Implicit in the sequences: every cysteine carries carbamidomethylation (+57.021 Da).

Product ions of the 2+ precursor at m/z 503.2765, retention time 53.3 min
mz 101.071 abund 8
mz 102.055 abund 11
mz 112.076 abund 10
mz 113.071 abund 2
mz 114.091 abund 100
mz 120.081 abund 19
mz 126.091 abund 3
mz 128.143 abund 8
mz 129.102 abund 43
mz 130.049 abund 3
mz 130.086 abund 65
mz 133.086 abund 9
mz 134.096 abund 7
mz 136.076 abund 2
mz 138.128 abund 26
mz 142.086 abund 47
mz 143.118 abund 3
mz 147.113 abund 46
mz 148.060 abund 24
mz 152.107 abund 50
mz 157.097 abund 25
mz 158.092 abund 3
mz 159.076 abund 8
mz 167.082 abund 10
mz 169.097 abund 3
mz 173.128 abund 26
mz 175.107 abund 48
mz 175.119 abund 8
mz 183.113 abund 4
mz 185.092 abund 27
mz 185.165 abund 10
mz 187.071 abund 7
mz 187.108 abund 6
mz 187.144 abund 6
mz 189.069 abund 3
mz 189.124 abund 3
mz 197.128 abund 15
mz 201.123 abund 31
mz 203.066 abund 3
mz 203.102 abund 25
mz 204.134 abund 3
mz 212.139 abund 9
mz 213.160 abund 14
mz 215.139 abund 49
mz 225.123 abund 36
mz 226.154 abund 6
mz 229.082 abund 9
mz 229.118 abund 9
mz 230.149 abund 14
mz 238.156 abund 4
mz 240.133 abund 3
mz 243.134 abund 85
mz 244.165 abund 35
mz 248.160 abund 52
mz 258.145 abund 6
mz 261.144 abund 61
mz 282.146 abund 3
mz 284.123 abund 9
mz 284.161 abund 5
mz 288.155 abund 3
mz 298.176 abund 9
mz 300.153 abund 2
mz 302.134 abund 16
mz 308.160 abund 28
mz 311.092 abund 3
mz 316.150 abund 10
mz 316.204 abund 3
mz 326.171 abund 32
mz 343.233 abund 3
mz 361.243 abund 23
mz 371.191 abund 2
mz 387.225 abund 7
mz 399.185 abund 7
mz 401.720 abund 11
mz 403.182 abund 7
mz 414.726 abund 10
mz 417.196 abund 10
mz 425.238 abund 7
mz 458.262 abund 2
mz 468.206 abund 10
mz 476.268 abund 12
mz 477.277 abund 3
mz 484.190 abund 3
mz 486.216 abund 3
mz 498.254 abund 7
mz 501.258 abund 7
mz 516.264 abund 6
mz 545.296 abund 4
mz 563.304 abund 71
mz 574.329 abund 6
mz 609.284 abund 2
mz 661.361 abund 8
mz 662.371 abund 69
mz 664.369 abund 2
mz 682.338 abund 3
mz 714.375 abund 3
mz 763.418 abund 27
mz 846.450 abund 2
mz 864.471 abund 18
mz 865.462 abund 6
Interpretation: [Acetyl]-VTTVSDLTK
P(correct): 0.99
Chemical formula: C43H76N10O17
Precursor mass error: -0.5 ppm
Explained intensity: 64%
Backbone bonds with an ion: 8 of 8
Neutral mass: 1004.538 Da
Order not shown by the fragments: none
Annotation: 114.091 is a1+; 129.102 is y1-H2O+; 130.086 is y1-NH3+; 142.086 is b1+; 147.113 is y1+; 169.097 is VS-H2O internal; 173.128 is TV-CO internal; 175.107 is TT-CO internal; 183.113 is TV-H2O internal; 185.092 is TT-H2O internal; 187.108 is VS internal; 201.123 is TV internal; 203.066 is SD internal; 203.102 is TT internal; 215.139 is a2+; 225.123 is b2-H2O+; 229.118 is DL internal; 230.149 is y2-H2O+; 243.134 is b2+; 248.160 is y2+; 284.123 is VSD-H2O internal; 288.155 is TVS internal; 302.134 is VSD internal; 316.150 is SDL internal; 326.171 is b3-H2O+; 343.233 is y3-H2O+; 361.243 is y3+; 403.182 is TVSD internal; 417.196 is SDLT internal; 425.238 is b4-H2O+; 458.262 is y4-H2O+; 476.268 is y4+; 545.296 is y5-H2O+; 563.304 is y5+; 662.371 is y6+; 763.418 is y7+; 846.450 is y8-H2O+; 864.471 is y8+

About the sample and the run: Sample species: Homo sapiens. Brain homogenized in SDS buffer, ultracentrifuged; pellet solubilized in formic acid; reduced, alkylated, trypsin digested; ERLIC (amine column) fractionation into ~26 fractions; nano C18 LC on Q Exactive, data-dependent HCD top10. Experimental condition: run type: fraction series; material: post-mortem brain tissue; clinical group: dementia; fraction: ERLIC fraction 10. Enzymatic digestion was performed using trypsin. Method used for fragmentation: HCD.